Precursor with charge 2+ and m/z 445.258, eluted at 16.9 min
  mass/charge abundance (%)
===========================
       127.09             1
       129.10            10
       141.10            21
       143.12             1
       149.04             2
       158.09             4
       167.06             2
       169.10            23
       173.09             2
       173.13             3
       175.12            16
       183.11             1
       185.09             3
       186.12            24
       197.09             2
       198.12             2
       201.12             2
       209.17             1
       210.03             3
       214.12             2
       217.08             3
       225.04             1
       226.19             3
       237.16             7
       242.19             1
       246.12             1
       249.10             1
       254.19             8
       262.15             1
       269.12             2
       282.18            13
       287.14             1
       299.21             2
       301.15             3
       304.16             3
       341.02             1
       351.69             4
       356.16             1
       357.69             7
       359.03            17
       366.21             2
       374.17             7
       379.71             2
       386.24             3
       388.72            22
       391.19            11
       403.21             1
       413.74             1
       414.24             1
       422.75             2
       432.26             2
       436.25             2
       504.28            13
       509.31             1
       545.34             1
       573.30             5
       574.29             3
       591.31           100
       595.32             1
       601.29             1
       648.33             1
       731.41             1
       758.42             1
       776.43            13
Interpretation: LKEEKSR
Probability: 0.45
Not ruled out: IKSGESLR (prob. 0.15); anything else (prob. 0.40)
Observed mass: 888.501 Da
Annotated peaks (first sequence):
388.72,y6++
175.12,y1+
776.43,y6+
158.09,y1-NH3+
436.25,prec-H2O++
262.15,y2+
242.19,b2+
648.33,y5+
758.42,y6-H2O+

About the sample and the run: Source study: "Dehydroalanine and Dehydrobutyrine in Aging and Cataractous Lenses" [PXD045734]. Sampled organism(s): Homo sapiens. The sample: material: lens fiber cells; extract: urea-insoluble fraction. Proteolytic enzyme: trypsin. Instrument: Q Exactive; fragmentation: HCD.